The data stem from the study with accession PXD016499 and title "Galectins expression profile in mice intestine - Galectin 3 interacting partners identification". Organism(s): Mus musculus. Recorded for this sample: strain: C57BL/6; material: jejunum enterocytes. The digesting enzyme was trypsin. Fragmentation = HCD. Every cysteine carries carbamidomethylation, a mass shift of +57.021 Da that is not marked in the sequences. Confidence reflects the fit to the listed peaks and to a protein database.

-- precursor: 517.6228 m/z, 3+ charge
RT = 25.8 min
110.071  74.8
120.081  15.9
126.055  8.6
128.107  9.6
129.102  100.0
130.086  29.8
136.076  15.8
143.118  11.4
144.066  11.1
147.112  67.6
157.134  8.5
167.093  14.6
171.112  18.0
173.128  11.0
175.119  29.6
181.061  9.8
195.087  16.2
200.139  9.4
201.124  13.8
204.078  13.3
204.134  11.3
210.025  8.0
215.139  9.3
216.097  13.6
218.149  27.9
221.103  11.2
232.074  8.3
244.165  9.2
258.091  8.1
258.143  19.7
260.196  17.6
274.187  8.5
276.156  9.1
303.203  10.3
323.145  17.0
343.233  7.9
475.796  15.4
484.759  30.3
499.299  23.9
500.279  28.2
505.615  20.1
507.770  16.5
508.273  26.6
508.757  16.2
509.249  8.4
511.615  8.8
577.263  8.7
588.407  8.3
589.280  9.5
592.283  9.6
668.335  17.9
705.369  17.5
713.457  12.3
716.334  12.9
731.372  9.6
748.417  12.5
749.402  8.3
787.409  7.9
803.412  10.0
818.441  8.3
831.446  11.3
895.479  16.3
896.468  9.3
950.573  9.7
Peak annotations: 147.112 y1 +K | 588.407 y5 | 950.573 y9 | 475.796 y9++ | 129.102 y1-H2O | 130.086 y1-NH3 | 144.066 a1 | 511.615 parent-H2O+++ | 110.071 immonium H
Best hit: (ac)-EDSVKPGAHLTVKK (confidence 0.30)